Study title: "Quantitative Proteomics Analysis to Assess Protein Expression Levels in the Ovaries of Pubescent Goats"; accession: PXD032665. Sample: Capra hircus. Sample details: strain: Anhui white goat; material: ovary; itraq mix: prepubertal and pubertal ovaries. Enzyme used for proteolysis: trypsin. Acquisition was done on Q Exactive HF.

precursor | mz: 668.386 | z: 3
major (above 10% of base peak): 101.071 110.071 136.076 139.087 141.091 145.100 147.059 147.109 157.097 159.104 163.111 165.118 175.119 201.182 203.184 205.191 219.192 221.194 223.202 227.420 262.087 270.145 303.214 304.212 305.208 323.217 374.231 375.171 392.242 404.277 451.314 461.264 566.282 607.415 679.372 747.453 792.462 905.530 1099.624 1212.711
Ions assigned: y2^2 = 304.21, y1 = 175.12, whole tag = 305.21, y2 = 607.42, b3 = 679.37, b2 = 566.28, b4 = 792.46, b1 = 392.24, immonium Q = 101.07, b5 = 905.53
Call: [iTRAQ8plex]-SC[Propionamide]LLLQFTDK[iTRAQ8plex]R
Certainty: fairly high
Lower-ranked matches: -
Formula: C75[13C]14H151N23[15N]2O24S
Share of listed intensity explained: 30%
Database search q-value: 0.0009
Measured neutral mass: 2002.136 Da
Order not fixed by the main ion series: Q6-D9